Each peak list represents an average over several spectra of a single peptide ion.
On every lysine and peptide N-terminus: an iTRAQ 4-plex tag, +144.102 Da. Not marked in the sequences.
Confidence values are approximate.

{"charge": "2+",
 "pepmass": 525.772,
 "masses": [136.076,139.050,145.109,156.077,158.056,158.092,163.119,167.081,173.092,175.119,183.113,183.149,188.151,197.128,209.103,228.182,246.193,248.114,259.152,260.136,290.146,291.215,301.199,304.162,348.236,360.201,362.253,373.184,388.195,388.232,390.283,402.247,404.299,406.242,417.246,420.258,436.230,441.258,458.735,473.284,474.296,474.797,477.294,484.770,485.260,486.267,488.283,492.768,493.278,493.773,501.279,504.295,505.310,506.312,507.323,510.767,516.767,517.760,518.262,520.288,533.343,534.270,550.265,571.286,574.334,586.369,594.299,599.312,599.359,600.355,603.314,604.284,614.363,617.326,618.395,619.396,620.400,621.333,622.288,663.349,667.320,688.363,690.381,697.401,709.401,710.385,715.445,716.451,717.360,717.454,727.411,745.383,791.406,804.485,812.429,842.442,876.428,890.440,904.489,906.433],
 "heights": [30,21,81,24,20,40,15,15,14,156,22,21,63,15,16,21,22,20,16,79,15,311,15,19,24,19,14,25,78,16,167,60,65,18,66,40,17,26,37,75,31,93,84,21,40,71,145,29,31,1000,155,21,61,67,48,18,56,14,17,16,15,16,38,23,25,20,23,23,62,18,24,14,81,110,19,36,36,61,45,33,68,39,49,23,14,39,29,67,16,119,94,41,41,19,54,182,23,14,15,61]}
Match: DQLLM[+15.9949]DR [99%]
Chemical formula: C40[13C]3H75N12[15N]O15S
Theoretical neutral mass: 1049.5297 Da
Intensity explained: 42%
Cleavages seen: 6 of 6
Order not fixed by the main ion series: none
Labelled peaks:
- 145.109: cleaved tag
- 158.092: y1-NH3
- 175.119: y1
- 260.136: b1
- 290.146: y2
- 360.201: a2
- 373.184: y3-CH4SO
- 388.195: b2
- 473.284: a3
- 486.267: y4-CH4SO
- 493.773: p-CH4SO++
- 501.279: b3
- 516.767: p-H2O++
- 550.265: y4
- 586.369: a4
- 599.359: y5-CH4SO
- 600.355: y5-CH4SO M+1
- 614.363: b4
- 663.349: y5
- 697.401: b5-CH4SO
- 727.411: y6-CH4SO
- 791.406: y6
- 812.429: b6-CH4SO
- 876.428: b6

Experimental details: The sample analysed here came from Plasmodium falciparum. Fragmentation was done with HCD.